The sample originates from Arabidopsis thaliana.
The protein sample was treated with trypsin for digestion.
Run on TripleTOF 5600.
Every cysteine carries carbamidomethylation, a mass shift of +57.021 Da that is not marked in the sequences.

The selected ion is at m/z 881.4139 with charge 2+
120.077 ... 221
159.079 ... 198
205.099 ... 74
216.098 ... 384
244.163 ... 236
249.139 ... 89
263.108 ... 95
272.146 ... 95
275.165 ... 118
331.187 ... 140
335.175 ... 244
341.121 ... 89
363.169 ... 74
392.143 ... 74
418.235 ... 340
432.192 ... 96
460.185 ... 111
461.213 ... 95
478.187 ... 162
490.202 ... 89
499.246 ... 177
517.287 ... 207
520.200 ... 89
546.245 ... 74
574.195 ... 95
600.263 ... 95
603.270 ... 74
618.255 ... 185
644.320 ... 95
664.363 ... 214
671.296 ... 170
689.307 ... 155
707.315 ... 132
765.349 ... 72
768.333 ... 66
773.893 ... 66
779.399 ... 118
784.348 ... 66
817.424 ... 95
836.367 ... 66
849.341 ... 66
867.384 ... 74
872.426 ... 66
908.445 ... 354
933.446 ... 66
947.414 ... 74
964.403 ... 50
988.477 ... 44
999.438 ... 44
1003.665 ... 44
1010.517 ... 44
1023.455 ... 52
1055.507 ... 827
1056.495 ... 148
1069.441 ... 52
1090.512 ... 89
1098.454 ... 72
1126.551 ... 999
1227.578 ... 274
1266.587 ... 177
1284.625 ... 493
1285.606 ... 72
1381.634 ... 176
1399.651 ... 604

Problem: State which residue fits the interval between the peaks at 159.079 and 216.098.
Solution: The match is glycine (G): gap 57.019, residue mass 57.021.

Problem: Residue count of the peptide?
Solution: It contains 17 residues.

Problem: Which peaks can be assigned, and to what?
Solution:
y_2	244.163
y_4	418.235
y_6	664.363
y_7	779.399
y_8	908.445
y_9	1055.507
y_10	1126.551
y_11	1227.578
y_12	1284.625
y_13	1399.651
b_2	159.079
b_3	216.098
b_4	363.169
b_5	478.187
b_8	707.315
b_11	1098.454
y_12-H2O	1266.587
y_13-H2O	1381.634
y_14-NH3++	765.349
b_5-H2O	460.185
b_7-H2O	618.255
b_8-H2O	689.307
b_9-H2O	836.367
a_4	335.175
int. GF	205.099

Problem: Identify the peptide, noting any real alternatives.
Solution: TGGFDGTAFEDFVSSPK
Probability: 99%